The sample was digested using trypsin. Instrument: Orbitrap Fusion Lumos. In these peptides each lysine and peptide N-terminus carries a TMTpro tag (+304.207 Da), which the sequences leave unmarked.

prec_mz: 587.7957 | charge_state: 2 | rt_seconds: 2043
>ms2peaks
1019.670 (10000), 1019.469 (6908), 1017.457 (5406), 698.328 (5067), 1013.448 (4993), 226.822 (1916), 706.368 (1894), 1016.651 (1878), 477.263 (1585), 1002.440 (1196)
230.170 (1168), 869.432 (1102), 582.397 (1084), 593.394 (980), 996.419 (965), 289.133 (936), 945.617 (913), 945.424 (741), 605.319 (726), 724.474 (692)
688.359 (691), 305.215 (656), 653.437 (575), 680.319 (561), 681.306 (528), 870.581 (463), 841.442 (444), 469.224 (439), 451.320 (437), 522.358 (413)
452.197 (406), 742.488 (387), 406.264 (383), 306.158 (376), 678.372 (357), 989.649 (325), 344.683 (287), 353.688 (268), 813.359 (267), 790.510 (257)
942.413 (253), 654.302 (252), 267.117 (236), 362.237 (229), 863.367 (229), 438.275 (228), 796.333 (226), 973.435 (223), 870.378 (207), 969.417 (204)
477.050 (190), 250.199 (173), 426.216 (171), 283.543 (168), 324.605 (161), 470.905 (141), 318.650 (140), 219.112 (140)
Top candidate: GDQTYMR (0.95)
Modifications: only the fixed ones; Formula: C43[13C]7H80N12[15N]2O16S; Calculated monoisotopic mass: 1173.5773 Da; Precursor mass error: -0.4 ppm; Intensity explained: 26%; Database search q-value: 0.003; Peptide ends: one end was not made by the enzyme; Stretches of unproven order: M6-R7
Peak assignments: 698.328 y5; 706.368 b4; 477.263 b2; 869.432 b5; 289.133 y2-NH3; 605.319 b3; 688.359 b4-H2O; 305.215 tag ion; 680.319 y5-H2O; 681.306 y5-NH3; 841.442 a5; 469.224 y3; 452.197 y3-NH3; 306.158 y2; 678.372 a4; 813.359 y6; 362.237 b1; 796.333 y6-NH3